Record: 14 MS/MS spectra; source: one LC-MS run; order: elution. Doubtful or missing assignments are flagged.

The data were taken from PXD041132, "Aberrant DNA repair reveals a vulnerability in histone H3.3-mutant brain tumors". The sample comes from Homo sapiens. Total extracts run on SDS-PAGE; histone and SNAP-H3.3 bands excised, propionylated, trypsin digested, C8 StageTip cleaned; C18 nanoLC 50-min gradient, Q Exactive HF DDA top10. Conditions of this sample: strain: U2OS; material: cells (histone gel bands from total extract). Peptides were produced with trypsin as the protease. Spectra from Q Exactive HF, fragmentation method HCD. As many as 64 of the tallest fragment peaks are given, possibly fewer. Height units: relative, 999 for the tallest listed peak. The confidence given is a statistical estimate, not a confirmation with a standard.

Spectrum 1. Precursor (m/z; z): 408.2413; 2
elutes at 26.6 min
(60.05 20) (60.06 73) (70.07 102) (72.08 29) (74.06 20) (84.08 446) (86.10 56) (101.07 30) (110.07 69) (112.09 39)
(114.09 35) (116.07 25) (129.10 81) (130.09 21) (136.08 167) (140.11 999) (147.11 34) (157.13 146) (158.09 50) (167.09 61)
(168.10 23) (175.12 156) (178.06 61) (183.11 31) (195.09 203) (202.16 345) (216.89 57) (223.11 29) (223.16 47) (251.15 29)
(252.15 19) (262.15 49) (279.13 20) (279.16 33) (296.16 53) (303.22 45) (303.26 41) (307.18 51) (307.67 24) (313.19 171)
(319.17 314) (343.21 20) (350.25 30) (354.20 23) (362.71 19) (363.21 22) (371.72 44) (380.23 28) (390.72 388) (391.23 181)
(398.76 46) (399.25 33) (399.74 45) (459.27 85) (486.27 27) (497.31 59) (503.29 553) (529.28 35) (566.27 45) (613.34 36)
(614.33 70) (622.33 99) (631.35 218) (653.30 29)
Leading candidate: LAQLQSR [25%]; or [Propionyl]-KAGK[Propionyl]GSR [20%]; or K[Propionyl]AGK[Propionyl]GSR [15%]
Matched peaks (top candidate): y4 at 503.29 | y5 at 631.35 | b3 at 313.19 | y1 at 175.12 | a2 at 157.13 | y5-NH3 at 614.33 | L/I immonium at 86.10 | b3-NH3 at 296.16 | y5-H2O²⁺ at 307.18 | y1-NH3 at 158.09 | y2 at 262.15 | R-NH3 immonium at 112.09 | y5-H2O at 613.34 | Q immonium at 101.07 | y4-NH3 at 486.27 | S immonium at 60.05 | y4²⁺ at 252.15

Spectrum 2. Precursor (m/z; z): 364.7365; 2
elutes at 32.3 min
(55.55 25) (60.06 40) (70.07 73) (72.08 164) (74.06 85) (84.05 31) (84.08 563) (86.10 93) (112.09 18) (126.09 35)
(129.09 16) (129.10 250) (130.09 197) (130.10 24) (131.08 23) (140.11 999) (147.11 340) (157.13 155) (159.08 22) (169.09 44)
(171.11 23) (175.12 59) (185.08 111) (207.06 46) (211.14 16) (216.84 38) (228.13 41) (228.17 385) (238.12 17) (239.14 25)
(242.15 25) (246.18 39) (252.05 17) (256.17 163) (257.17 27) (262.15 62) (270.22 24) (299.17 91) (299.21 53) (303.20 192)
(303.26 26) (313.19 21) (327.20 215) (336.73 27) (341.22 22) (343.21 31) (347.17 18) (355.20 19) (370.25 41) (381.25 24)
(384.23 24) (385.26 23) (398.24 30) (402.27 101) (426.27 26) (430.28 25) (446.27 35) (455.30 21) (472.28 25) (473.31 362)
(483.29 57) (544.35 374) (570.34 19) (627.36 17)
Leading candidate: K[Propionyl]AAVGVK [85%]
Chemical formula: C33H61N9O9
From protein: Large ribosomal subunit protein uL4 (RPL4, P36578)
Order not shown by the fragments: none
Matched peaks: K-NH3 immonium at 84.08 | a2 at 228.17 | y6 at 544.35 | y5 at 473.31 | y1 at 147.11 | y1-H2O at 129.10 | b3 at 327.20 | y1-NH3 at 130.09 | y3 at 303.20 | V immonium at 72.08 | b2 at 256.17 | a1 at 157.13 | y4 at 402.27 | AAVG internal at 299.17 | b5 at 483.29 | a3 at 299.21 | AVG internal at 228.13 | y2 at 246.18 | b4 at 426.27 | b2-NH3 at 239.14 | b5²⁺ at 242.15 | AV internal at 171.11 | a5 at 455.30

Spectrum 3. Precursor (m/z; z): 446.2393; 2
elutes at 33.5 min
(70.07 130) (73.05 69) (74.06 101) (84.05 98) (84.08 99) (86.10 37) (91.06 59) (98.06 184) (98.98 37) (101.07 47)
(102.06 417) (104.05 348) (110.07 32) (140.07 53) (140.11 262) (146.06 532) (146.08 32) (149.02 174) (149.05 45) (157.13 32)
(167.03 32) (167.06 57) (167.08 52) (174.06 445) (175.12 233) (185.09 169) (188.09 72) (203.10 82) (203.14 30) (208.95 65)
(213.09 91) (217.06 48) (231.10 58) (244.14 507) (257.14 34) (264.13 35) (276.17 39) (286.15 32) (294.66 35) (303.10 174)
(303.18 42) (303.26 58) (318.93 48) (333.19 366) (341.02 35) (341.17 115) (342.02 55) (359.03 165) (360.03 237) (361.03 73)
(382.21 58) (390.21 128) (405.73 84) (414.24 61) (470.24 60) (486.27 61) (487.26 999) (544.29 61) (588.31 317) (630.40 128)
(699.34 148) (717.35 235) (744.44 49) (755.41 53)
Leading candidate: M[Oxidation]NK[Propionyl]LGTR [75%]
Matched peaks: y3 at 333.19 | M immonium at 104.05 | y1 at 175.12 | y5 at 630.40 | T immonium at 74.06 | prec-CH4SO²⁺ at 414.24 | b3-CH4SO at 382.21 | y6 at 744.44 | y2 at 276.17 | L/I immonium at 86.10

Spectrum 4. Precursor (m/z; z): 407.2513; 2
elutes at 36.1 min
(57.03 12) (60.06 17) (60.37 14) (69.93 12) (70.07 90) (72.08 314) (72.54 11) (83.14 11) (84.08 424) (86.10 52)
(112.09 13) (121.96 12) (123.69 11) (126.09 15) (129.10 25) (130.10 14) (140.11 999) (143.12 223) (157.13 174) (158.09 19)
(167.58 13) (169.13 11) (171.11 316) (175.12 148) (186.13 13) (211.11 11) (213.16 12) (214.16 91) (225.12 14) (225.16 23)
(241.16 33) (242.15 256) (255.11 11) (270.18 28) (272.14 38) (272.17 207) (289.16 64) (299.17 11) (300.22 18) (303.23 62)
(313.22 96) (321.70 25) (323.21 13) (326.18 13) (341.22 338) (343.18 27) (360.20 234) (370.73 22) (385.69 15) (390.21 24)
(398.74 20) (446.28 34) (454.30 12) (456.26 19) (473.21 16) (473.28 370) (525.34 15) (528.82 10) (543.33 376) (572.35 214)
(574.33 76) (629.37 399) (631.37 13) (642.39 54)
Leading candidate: K[Propionyl]GVLANR [80%]; or [Propionyl]-KGVLANR [10%]
The peaks do not settle the modification site.
From protein: Dehydrogenase/reductase SDR family member 2, mitochondrial (DHRS2, Q13268)
Matched peaks (top candidate): y6 at 629.37 | y4 at 473.28 | b3 at 341.22 | V immonium at 72.08 | b2 at 242.15 | y3 at 360.20 | y5 at 572.35 | a1 at 157.13 | y1 at 175.12 | a3 at 313.22 | a2 at 214.16 | y2 at 289.16 | L/I immonium at 86.10 | y2-NH3 at 272.14 | GVL internal at 270.18 | y3-NH3 at 343.18 | y1-NH3 at 158.09 | y4-NH3 at 456.26 | b5 at 525.34 | b2-NH3 at 225.12 | b3-H2O at 323.21 | R-NH3 immonium at 112.09 | VL internal at 213.16 | b4 at 454.30 | LAN internal at 299.17

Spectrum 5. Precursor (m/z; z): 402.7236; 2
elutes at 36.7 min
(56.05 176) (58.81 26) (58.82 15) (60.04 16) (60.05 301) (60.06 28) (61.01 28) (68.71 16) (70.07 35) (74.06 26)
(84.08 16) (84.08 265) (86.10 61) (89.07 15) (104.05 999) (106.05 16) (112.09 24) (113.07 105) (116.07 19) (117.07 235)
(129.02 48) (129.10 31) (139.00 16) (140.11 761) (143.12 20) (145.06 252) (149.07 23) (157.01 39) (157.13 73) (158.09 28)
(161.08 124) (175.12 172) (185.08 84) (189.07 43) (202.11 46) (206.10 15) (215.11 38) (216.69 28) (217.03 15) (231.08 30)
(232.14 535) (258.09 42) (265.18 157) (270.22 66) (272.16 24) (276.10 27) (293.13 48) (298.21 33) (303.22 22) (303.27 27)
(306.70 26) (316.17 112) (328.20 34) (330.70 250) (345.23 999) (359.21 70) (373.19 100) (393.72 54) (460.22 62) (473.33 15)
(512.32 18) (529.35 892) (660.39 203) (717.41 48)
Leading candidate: SGMK[Propionyl]IGR [90%]
Chemical formula: C33H61N11O10S
From protein: Small ribosomal subunit protein uS11 (RPS14, P62263)
Order not shown by the fragments: none
Matched peaks: M immonium at 104.05 | y3 at 345.23 | y4 at 529.35 | y2 at 232.14 | a1 at 60.05 | b2 at 145.06 | y5²⁺ at 330.70 | a2 at 117.07 | y5 at 660.39 | y1 at 175.12 | y4²⁺ at 265.18 | GM-CO internal at 161.08 | MK[Propionyl] internal at 316.17 | GMK[Propionyl] internal at 373.19 | y6²⁺ at 359.21 | K[Propionyl]I-CO internal at 270.22 | b4 at 460.22 | L/I immonium at 86.10 | prec-H2O²⁺ at 393.72 | y6 at 717.41 | GM internal at 189.07 | b3-H2O at 258.09 | y2-NH3 at 215.11 | y3-NH3 at 328.20 | K[Propionyl]I internal at 298.21 | y1-NH3 at 158.09 | b3 at 276.10 | R-NH3 immonium at 112.09 | y4-NH3 at 512.32

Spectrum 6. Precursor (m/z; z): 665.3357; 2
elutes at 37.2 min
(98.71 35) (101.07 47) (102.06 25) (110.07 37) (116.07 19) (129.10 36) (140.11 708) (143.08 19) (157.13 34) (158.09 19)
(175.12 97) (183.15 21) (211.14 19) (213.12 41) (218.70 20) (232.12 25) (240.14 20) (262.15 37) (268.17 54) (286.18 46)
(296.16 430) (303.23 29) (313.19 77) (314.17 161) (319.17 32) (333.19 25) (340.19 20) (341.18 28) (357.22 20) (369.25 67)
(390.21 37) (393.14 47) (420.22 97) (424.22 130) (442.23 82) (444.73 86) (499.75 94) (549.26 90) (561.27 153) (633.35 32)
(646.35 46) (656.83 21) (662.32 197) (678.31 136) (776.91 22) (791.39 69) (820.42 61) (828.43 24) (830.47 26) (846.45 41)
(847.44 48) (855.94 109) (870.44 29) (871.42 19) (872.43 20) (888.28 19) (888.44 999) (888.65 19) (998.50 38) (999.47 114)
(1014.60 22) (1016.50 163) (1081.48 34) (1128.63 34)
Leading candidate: EK[Propionyl]QPLEESASR [90%]
Chemical formula: C55H92N16O22
From protein: rRNA methyltransferase 3, mitochondrial (MRM3, Q9HC36)
Order not shown by the fragments: E1-K2
Matched peaks: y8 at 888.44 | b2-H2O at 296.16 | y9 at 1016.50 | b2 at 314.17 | y6 at 678.31 | b3-H2O at 424.22 | y9-NH3 at 999.47 | y1 at 175.12 | y4 at 420.22 | y9-H2O²⁺ at 499.75 | y5 at 549.26 | y8²⁺ at 444.73 | b3 at 442.23 | K[Propionyl]Q internal at 313.19 | y7 at 791.39 | Q immonium at 101.07 | a2 at 286.18 | y2 at 262.15 | y8-H2O at 870.44 | y3 at 333.19 | a1 at 102.06 | PL-CO internal at 183.15 | prec-NH3²⁺ at 656.83 | PLE internal at 340.19 | y1-NH3 at 158.09 | y8-NH3 at 871.42 | PL internal at 211.14

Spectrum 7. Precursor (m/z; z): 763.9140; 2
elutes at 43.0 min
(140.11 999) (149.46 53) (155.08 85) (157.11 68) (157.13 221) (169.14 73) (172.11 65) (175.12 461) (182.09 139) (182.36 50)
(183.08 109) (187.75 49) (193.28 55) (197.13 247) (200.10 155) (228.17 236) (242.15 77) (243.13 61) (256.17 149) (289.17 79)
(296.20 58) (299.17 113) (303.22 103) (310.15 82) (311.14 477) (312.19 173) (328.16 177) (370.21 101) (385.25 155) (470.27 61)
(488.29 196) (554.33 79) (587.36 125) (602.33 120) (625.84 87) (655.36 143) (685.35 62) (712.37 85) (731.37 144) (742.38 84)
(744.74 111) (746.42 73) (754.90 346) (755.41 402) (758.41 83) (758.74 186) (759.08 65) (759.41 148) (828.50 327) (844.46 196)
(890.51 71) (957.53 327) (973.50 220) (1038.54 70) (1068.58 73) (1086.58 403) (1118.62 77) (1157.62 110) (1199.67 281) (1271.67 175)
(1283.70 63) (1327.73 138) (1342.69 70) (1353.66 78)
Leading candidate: QAQLEEGK[Propionyl]VK[Propionyl]ER [90%]
Chemical formula: C65H111N19O23
From protein: Pre-mRNA-splicing factor ISY1 homolog (ISY1, Q9ULR0)
Order not shown by the fragments: Q1-A2, G7-K8, K10-E11
Matched peaks: b3-NH3 at 311.14 | y1 at 175.12 | y8 at 1086.58 | prec-H2O²⁺ at 754.90 | y6 at 828.50 | y7 at 957.53 | y9 at 1199.67 | y3 at 488.29 | b3 at 328.16 | b2 at 200.10 | y10-H2O²⁺ at 655.36 | b2-H2O at 182.09 | y10 at 1327.73 | y4 at 587.36 | b2-NH3 at 183.08 | b3-H2O at 310.15 | QL internal at 242.15 | y8-H2O at 1068.58 | y1-H2O at 157.11 | a2 at 172.11 | LE internal at 243.13 | EGK[Propionyl]V internal at 470.27

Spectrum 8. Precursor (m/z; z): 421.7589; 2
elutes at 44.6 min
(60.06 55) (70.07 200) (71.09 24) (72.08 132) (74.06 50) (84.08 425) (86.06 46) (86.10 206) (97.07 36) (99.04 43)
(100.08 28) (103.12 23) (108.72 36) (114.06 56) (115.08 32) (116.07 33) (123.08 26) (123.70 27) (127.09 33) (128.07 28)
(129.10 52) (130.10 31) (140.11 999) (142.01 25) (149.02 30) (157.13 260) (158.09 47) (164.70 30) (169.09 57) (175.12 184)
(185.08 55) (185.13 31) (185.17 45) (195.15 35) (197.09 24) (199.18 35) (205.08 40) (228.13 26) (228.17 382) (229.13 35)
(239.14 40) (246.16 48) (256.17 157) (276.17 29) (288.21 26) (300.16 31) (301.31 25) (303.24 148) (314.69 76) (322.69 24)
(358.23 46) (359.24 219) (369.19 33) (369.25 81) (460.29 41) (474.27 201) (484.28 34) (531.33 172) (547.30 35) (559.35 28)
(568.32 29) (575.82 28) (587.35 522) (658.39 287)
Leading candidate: K[Propionyl]ALDLAR [45%]; or K[Propionyl]ALDIAR [45%]
Mass alone cannot separate the I and L versions.
Matched peaks (top candidate): y5 at 587.35 | a2 at 228.17 | y6 at 658.39 | a1 at 157.13 | y3 at 359.24 | L/I immonium at 86.10 | y4 at 474.27 | y1 at 175.12 | b2 at 256.17 | b3 at 369.25 | y2 at 246.16 | y1-NH3 at 158.09 | b2-NH3 at 239.14 | y2-NH3 at 229.13 | b4 at 484.28 | AL internal at 185.13 | ALD internal at 300.16

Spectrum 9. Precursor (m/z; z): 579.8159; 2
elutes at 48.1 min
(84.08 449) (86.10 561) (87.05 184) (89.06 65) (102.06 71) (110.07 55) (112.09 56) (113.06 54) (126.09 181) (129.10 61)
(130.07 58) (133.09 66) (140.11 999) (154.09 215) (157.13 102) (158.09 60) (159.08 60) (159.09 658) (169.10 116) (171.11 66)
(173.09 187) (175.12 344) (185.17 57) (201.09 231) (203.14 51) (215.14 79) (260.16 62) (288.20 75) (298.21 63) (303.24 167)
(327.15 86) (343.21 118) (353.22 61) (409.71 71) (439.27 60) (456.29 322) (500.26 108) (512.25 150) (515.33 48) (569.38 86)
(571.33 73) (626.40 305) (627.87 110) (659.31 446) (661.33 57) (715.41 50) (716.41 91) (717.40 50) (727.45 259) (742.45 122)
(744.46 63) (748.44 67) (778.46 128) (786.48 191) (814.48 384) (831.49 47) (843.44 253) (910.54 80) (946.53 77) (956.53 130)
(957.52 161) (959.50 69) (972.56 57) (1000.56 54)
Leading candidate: GTWSTGLPK[Propionyl]R [90%]
Chemical formula: C52H83N15O15
From protein: Polyglutamine-binding protein 1 (PQBP1, O60828)
Order not shown by the fragments: G1-T2, P8-K9
Matched peaks: W immonium at 159.09 | L/I immonium at 86.10 | y7 at 814.48 | y1 at 175.12 | y3 at 456.29 | y5 at 626.40 | y6 at 727.45 | y4 at 569.38 | b3-H2O at 327.15 | y3-NH3 at 439.27 | y1-NH3 at 158.09 | b2 at 159.08 | R-NH3 immonium at 112.09 | y8 at 1000.56

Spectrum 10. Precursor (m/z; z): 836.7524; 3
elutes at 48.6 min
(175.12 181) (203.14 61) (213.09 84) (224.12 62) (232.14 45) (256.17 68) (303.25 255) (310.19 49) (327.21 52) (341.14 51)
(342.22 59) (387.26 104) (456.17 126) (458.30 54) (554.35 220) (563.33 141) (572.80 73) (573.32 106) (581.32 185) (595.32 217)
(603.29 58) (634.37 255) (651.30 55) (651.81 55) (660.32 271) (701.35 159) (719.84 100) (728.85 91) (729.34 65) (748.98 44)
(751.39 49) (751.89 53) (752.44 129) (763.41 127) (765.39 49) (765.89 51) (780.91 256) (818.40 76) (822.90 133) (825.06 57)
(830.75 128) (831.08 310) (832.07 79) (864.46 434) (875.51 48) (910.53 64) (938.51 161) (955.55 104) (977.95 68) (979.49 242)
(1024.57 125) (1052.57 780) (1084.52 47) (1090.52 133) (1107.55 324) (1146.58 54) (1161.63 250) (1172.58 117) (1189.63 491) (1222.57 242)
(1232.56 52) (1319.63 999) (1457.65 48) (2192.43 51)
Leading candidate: VARLNPTWNHPDQDTEAGFK[Propionyl]R [90%]
Chemical formula: C110H166N34O34
From protein: MYG1 exonuclease (MYG1, Q9HB07)
Order not shown by the fragments: V1-R3, L4-N5, P6-T7, W8-N9, G18-K20
Matched peaks: y11 at 1319.63 | b9 at 1052.57 | b10 at 1189.63 | y7 at 864.46 | y9 at 1107.55 | prec-NH3³⁺ at 831.08 | y11²⁺ at 660.32 | y5 at 634.37 | a10 at 1161.63 | y10 at 1222.57 | y8 at 979.49 | b5 at 554.35 | b10²⁺ at 595.32 | y1 at 175.12 | b12²⁺ at 701.35 | y4 at 563.33 | b14²⁺ at 822.90 | y9-NH3 at 1090.52 | b7 at 752.44 | prec-H2O³⁺ at 830.75 | y6 at 763.41 | PDQD internal at 456.17 | a9 at 1024.57 | y12-H2O²⁺ at 719.84 | y12²⁺ at 728.85 | PD internal at 213.09 | y16²⁺ at 977.95 | y2-NH3 at 342.22 | b3 at 327.21 | PDQ internal at 341.14 | b13²⁺ isotope at 765.89 | b13²⁺ at 765.39 | b3-NH3 at 310.19

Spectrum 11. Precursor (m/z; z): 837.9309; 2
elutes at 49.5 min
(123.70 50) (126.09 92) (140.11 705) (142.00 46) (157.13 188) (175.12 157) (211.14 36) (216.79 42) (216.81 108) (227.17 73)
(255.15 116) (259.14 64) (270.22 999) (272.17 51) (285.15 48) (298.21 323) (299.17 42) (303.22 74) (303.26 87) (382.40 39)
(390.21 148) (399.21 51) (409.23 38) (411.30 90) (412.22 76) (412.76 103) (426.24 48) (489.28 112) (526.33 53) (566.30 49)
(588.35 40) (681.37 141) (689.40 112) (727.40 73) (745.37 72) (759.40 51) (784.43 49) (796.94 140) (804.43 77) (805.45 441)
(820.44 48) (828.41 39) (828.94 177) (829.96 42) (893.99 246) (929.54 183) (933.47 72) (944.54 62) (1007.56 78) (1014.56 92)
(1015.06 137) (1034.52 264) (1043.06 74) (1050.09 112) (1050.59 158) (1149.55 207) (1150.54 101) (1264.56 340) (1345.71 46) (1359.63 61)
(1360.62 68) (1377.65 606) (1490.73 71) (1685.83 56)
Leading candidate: K[Propionyl]ILDDTEDTVVSQR [90%]
Chemical formula: C70H119N19O28
From protein: RNA-binding protein 34 (RBM34, P42696)
Order not shown by the fragments: S12-Q13
Matched peaks: a2 at 270.22 | y12 at 1377.65 | y11 at 1264.56 | b2 at 298.21 | y9 at 1034.52 | y10 at 1149.55 | a1 at 157.13 | prec-H2O²⁺ at 828.94 | y1 at 175.12 | y3 at 390.21 | y6 at 689.40 | y4 at 489.28 | b3 at 411.30 | y7 at 804.43 | IL internal at 227.17 | y8 at 933.47 | y13 at 1490.73 | y12-NH3 at 1360.62 | y12-H2O at 1359.63 | b4 at 526.33 | y5 at 588.35

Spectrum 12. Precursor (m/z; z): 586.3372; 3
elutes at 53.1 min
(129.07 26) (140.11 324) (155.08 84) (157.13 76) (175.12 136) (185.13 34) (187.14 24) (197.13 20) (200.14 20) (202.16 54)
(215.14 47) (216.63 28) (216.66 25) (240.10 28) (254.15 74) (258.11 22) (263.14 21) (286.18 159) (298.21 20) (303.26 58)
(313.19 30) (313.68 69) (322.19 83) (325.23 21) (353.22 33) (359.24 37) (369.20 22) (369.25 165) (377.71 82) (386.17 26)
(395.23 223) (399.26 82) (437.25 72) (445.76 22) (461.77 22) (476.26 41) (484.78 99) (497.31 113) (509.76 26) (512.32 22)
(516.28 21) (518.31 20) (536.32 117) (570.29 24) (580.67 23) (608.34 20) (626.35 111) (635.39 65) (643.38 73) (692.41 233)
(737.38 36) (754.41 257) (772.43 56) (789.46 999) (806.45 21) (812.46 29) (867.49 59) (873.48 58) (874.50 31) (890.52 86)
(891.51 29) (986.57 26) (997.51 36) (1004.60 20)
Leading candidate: [Propionyl]-KK[Propionyl]QEQLTPGVVYVR [55%]; or K[Propionyl]K[Propionyl]QEQLTPGVVYVR [30%]
The peaks do not settle the modification site.
From protein: MKI67 FHA domain-interacting nucleolar phosphoprotein (NIFK, Q9BYG3)
Matched peaks (top candidate): y7 at 789.46 | b5 at 754.41 | y6 at 692.41 | y7²⁺ at 395.23 | b2 at 369.25 | y1 at 175.12 | y4 at 536.32 | b3 at 497.31 | b4 at 626.35 | b7²⁺ at 484.78 | y8 at 890.52 | PG internal at 155.08 | b5²⁺ at 377.71 | a1 at 157.13 | PGV internal at 254.15 | y3 at 437.25 | b4²⁺ at 313.68 | y5 at 635.39 | b6 at 867.49 | y8-NH3 at 873.48 | y7-NH3 at 772.43 | LT internal at 215.14 | b7-NH3²⁺ at 476.26 | b5-NH3 at 737.38 | b1 at 185.13 | PGVV internal at 353.22 | K[Propionyl]Q internal at 313.19 | QE-H2O internal at 240.10 | y9-NH3 at 986.57 | QEQ internal at 386.17 | LT-CO internal at 187.14 | K[Propionyl]QEQ internal at 570.29 | y8²⁺ at 445.76 | QE internal at 258.11 | b5-NH3²⁺ at 369.20 | PGVVY internal at 516.28 | VY internal at 263.14 | LT-H2O internal at 197.13 | y4-H2O at 518.31 | b4-H2O at 608.34

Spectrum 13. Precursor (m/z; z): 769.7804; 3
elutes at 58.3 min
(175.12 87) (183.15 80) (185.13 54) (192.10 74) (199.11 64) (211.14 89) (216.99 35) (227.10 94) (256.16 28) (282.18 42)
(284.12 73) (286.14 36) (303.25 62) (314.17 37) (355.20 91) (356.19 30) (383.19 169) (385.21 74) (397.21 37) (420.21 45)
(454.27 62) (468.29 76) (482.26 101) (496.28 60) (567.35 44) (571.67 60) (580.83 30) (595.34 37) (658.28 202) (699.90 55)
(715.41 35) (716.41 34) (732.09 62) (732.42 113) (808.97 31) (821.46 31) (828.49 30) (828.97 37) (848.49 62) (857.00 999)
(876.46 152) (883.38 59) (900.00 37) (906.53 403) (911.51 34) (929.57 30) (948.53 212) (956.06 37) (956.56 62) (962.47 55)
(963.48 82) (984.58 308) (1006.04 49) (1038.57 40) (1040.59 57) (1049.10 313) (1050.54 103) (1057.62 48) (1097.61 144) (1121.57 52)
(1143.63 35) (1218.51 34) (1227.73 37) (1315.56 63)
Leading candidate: LPEGVVPK[Propionyl]SK[Propionyl]PQLNRYLTR [85%]
Chemical formula: C105H175N29O29
From protein: Large ribosomal subunit protein mL66 (MRPS18A, Q9NVS2)
Order not shown by the fragments: P7-K8, S9-K10, P11-T18
Matched peaks: y13²⁺ at 857.00 | y14²⁺ at 906.53 | y17²⁺ at 1049.10 | y16²⁺ at 984.58 | PEGV internal at 383.19 | y18²⁺ at 1097.61 | y18³⁺ isotope at 732.42 | PEGVV internal at 482.26 | PE internal at 227.10 | b2 at 211.14 | y1 at 175.12 | a2 at 183.15 | a5 at 468.29 | EGVV internal at 385.21 | PEG internal at 284.12 | PE-CO internal at 199.11 | y18³⁺ at 732.09 | y15²⁺ isotope at 956.56 | y13-NH3²⁺ at 848.49 | b5 at 496.28 | y17-NH3²⁺ at 1040.59 | a6 at 567.35 | PK[Propionyl] internal at 282.18 | b6 at 595.34 | b4 at 397.21 | y15²⁺ at 956.06 | EGV internal at 286.14 | y9-NH3 at 1143.63 | y11²⁺ at 716.41 | QLN internal at 356.19 | y9²⁺ at 580.83 | GVV internal at 256.16

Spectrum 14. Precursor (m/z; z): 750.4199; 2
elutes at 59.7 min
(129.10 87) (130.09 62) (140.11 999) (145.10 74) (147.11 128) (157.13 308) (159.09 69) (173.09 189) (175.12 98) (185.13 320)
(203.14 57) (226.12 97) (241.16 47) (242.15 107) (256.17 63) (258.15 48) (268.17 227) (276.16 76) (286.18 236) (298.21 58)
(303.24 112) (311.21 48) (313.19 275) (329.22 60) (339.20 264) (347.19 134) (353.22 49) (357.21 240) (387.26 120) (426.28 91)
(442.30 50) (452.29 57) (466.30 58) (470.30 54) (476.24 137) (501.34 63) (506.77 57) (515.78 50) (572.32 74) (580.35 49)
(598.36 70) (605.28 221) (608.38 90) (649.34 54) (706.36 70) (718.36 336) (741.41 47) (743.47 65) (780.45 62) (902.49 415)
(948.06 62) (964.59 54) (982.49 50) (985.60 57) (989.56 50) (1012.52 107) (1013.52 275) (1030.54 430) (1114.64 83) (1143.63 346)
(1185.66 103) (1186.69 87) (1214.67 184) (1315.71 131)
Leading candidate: LATALQK[Propionyl]LEEAEK [90%]
Chemical formula: C66H114N16O23
Order not shown by the fragments: L1-A2
Matched peaks: y8 at 1030.54 | y7 at 902.49 | y9 at 1143.63 | y6 at 718.36 | b2 at 185.13 | a2 at 157.13 | y8-NH3 at 1013.52 | QK[Propionyl] internal at 313.19 | b4-H2O at 339.20 | b4 at 357.21 | b3 at 286.18 | b3-H2O at 268.17 | y5 at 605.28 | AT internal at 173.09 | y10 at 1214.67 | y4 at 476.24 | y3 at 347.19 | y11 at 1315.71 | y1 at 147.11 | y8-H2O at 1012.52 | LQ internal at 242.15 | LQK[Propionyl] internal at 426.28 | y1-H2O at 129.10 | y2 at 276.16 | y9²⁺ at 572.32 | AT-CO internal at 145.10 | b6 at 598.36 | y1-NH3 at 130.09 | a4 at 329.22 | K[Propionyl]L internal at 298.21 | b5-H2O at 452.29 | y8-H2O²⁺ at 506.77 | b5 at 470.30 | a5 at 442.30 | y8²⁺ at 515.78 | b6-H2O at 580.35 | y2-H2O at 258.15 | prec-H2O²⁺ at 741.41